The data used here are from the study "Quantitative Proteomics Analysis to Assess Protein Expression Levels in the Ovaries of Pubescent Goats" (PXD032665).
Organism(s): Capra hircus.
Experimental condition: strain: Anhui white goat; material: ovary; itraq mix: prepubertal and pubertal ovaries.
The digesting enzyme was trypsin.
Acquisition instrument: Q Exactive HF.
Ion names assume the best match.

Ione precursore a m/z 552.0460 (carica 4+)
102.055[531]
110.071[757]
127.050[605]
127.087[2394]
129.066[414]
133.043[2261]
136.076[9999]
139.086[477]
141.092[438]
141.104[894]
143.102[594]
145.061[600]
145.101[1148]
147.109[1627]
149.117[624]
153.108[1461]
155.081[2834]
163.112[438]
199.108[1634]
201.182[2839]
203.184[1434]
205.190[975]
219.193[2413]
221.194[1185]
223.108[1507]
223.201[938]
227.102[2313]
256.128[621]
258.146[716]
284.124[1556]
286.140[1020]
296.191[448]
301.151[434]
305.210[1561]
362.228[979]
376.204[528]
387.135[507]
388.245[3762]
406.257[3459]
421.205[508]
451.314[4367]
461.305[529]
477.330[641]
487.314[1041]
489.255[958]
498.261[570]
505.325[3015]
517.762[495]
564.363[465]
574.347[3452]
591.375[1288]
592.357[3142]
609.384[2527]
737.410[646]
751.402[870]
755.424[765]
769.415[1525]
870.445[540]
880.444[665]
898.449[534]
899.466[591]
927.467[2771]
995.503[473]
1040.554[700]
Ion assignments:
y1	451.314
y3	609.384
y4	769.415
y5	898.449
y6	995.503
y6^2+	498.261
b1	406.257
b2	505.325
b3	592.357
b4	755.424
b5	870.445
b6	927.467
b7	1040.554
y3-H2O	591.375
y3-H2O^2+	296.191
y4-H2O	751.402
y4-H2O^2+	376.204
y5-H2O	880.444
y6-H2O^2+	489.255
y7-H2O^2+	517.762
b2-H2O	487.314
b3-H2O	574.347
b4-H2O	737.410
a2	477.330
a3	564.363
int GP-CO	127.087
int GP	155.081
int PE-CO	199.108
int PE	227.102
int GPE	284.124
int N[Deamidated]GI	286.140
Imm-E	102.055
Imm-C(cam)	133.043
Imm-Y	136.076
tag ion	305.210
Top candidate: [iTRAQ8plex]-TVSYN[Deamidated]GILGPEC[Carbamidomethyl]GTK[iTRAQ8plex] (prob. 0.99)
Modifications: an iTRAQ 8-plex tag on the N-terminus, deamidation on N5, carbamidomethylation on C12 and an iTRAQ 8-plex tag on K15 | Calculated monoisotopic mass: 2204.1608 Da | Mass error: -2.7 ppm | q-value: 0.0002 | Neutral mass: 2204.155 Da | Stretches of unproven order: L8-G9, G13-T14